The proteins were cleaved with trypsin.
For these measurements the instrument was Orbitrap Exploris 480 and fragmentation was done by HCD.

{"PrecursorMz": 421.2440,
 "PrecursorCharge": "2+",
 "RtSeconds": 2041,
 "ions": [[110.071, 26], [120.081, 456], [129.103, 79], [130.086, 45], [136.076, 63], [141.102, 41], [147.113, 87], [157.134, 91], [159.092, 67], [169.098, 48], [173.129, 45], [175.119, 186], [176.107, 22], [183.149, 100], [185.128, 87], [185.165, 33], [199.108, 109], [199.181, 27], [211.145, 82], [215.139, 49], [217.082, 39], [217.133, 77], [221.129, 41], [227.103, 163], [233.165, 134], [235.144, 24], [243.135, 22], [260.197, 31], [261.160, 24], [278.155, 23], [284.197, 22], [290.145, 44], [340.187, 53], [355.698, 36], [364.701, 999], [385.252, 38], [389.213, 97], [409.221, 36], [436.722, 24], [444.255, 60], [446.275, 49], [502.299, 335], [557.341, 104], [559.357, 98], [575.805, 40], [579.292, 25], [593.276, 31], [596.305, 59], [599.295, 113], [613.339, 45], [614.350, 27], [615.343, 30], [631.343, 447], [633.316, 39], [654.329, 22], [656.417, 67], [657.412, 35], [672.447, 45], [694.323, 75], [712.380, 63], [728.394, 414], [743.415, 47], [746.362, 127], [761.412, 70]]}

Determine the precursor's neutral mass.
840.473 Da, where the mass equals 2 times (m/z − 1.00728).

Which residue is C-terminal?
Residue: arginine (R).

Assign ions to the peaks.
175.119 -> y1 | 183.149 -> a2 | 199.108 -> internal-PE-CO | 211.145 -> b2 | 215.139 -> internal-EL-CO | 227.103 -> internal-PE | 243.135 -> internal-EL | 290.145 -> y2 | 340.187 -> b3 | 355.698 -> y6-H2O++ | 364.701 -> y6++ | 389.213 -> y3 | 502.299 -> y4 | 631.343 -> y5 | 728.394 -> y6

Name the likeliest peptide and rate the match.
#1 LPELVDR, 0.99

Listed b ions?
b2 and b3.

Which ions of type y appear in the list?
y1, y2, y3, y4, y5 and y6.

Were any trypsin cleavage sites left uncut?
No missed cleavages.